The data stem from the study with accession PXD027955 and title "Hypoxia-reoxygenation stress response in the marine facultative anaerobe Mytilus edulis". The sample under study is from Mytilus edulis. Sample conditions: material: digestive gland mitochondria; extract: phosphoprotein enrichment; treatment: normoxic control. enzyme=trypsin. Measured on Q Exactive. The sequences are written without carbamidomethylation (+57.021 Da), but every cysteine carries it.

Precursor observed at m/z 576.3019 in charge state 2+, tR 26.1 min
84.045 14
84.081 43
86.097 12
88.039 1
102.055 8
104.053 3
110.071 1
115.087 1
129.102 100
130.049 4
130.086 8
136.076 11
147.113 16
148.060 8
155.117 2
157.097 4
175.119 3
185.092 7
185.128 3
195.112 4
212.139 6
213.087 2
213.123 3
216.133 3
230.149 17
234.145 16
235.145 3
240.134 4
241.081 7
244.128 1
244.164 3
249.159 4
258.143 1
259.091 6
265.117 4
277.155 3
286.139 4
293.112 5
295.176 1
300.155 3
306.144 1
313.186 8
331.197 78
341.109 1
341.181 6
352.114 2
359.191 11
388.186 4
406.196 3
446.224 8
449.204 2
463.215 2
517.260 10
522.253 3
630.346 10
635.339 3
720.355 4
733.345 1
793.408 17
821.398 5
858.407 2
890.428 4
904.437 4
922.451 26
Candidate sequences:
1. TKEYLADPSK | 0.99
PTMs: none; Elemental formula: C51H82N12O18; Monoisotopic mass: 1150.5870 Da; Precursor mass error: +1.9 ppm; Cleavages seen: 8 of 9; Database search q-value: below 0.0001; Measured neutral mass: 1150.589 Da; Order not shown by the fragments: T1-K2
Labelled peaks:
84.045  imm. E-H2O
84.081  imm. K-NH3
86.097  imm. L/I
88.039  imm. D
102.055  imm. E
129.102  y1-H2O
130.086  y1-NH3
136.076  imm. Y
147.113  y1
157.097  int PS-CO
185.092  int PS
185.128  int LA
212.139  b2-H2O
213.087  int DP
213.123  b2-NH3
216.133  y2-H2O
230.149  b2
234.145  y2
240.134  int KE-H2O
249.159  int YL-CO
258.143  int KE
265.117  int EY-CO
277.155  int YL
293.112  int EY
300.155  int LAD
313.186  y3-H2O
331.197  y3
341.181  b3-H2O
359.191  b3
388.186  int EYL-H2O
406.196  int EYL
446.224  y4
463.215  int YLAD
517.260  y5
522.253  b4
630.346  y6
635.339  b5
793.408  y7
821.398  b7
904.437  y8-H2O
922.451  y8